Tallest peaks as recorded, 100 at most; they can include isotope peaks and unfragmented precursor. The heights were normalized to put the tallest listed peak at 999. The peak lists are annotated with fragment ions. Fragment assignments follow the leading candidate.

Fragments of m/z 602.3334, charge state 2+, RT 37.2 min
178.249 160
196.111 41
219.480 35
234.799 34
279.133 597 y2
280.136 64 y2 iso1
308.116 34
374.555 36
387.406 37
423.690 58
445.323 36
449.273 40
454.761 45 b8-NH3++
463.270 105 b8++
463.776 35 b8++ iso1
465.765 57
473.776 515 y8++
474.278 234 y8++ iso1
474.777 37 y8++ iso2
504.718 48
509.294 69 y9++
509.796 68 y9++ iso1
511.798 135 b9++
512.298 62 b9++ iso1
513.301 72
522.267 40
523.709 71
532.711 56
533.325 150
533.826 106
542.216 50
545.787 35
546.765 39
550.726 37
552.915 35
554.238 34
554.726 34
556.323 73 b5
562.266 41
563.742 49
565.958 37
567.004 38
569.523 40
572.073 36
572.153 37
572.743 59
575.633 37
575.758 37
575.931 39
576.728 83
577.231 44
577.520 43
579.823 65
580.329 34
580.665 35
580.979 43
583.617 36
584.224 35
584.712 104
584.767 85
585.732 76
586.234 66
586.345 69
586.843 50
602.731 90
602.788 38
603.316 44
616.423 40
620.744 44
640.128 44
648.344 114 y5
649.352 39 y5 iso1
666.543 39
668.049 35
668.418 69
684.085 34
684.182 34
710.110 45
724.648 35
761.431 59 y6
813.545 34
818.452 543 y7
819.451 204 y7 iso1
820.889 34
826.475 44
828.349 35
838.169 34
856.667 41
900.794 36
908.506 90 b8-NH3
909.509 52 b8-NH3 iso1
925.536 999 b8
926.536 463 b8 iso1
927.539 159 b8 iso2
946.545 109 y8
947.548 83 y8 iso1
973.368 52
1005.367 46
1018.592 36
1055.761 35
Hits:
- WAKGIRNVPY [0.99]
Molecular formula: C57H86N16O13 | Precursor error: -3.1 ppm | Explained intensity: 57% | Bond coverage: 7 of 9 | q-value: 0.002 | Species: Homo sapiens | Precursor neutral mass: 1202.652 Da

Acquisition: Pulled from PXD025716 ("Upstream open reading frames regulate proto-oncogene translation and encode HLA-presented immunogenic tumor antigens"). This sample is of Homo sapiens origin. Conditions of this sample: material: CD34-enriched hematopoietic progenitor cells from mobilized blood; clinical group: benign (no hematological malignancy); extract: HLA class I peptides (W6/32 immunoaffinity); method: nano-LC-MS/MS, Orbitrap Fusion Lumos, CID, positive. The samples were not digested with a protease. Fragmentation technique: CID.